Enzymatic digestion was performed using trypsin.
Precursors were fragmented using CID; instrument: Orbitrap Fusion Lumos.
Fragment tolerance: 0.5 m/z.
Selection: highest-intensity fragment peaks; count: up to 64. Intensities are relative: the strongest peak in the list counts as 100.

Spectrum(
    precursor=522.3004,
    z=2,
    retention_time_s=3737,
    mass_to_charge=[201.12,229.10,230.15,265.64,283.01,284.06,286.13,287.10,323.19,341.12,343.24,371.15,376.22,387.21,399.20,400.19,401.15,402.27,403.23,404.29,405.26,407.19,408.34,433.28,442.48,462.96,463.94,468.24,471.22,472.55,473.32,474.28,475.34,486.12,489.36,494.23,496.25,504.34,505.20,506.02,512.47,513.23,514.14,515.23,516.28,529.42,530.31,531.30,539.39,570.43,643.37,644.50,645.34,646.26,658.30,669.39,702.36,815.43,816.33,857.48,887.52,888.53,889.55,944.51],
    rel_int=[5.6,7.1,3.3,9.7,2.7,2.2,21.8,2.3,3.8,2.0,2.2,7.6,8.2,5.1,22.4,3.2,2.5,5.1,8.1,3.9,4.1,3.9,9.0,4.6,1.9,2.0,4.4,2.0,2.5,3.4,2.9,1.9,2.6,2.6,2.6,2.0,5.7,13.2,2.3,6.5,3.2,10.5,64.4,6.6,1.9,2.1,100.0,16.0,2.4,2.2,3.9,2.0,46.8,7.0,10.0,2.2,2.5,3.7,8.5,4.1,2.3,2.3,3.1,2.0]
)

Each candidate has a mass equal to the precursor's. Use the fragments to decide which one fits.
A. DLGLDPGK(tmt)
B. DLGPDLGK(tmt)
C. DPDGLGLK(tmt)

It is A, DLGLDPGK(tmt). Ion types: b and y; matched: 11 for A, 6 for B and 2 for C.

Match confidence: very high, 99%
Ions assigned: y1 at 376.22, y2 at 433.28, y3 at 530.31, y4 at 645.34, y4(2+) at 323.19, y6 at 815.43, y6(2+) at 408.34, b2 at 229.10, b3 at 286.13, b4 at 399.20, b5 at 514.14, b5-H2O at 496.25, a2 at 201.12, parent-H2O(2+) at 513.23, b4 iso1 at 400.19, b5 iso1 at 515.23, y3 iso1 at 531.30, y4 iso1 at 646.26